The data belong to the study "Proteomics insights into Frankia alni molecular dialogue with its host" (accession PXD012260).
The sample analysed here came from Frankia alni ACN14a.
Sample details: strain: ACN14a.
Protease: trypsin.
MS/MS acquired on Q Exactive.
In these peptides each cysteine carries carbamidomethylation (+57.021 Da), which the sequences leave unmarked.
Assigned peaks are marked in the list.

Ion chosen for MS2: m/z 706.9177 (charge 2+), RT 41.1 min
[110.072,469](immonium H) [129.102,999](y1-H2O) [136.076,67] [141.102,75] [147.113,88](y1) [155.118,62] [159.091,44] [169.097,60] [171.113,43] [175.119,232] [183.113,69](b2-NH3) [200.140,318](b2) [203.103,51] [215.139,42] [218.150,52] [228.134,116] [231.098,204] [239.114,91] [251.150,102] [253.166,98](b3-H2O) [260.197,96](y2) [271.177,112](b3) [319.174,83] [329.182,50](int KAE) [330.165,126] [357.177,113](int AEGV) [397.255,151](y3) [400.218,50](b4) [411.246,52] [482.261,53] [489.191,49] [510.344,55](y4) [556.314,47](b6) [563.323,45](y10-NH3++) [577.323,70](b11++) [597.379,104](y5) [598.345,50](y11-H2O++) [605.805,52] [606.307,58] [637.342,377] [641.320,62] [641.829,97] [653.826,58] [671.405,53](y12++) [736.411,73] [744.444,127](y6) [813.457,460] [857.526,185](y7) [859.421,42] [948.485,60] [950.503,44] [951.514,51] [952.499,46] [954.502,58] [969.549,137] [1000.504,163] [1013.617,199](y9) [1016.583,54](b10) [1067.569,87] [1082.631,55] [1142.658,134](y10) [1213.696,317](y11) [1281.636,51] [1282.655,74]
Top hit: AKAEGVLFSLHLK 0.99
Intensity explained: 52%
Bonds covered: 11 of 12
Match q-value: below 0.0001
Protein: Isocitrate dehydrogenase [NADP] (icd, Q0RKL6)
Protein's organism: Frankia alni
Order not shown by the fragments: G5-V6
Likely interfering peptide: APAGTRIEVDGVDVVPEVHR, 3+, precursor 706.04. Ions: b2 169.097, y1 175.119, y3 411.246, y5 637.342, y6 736.411, y8 950.503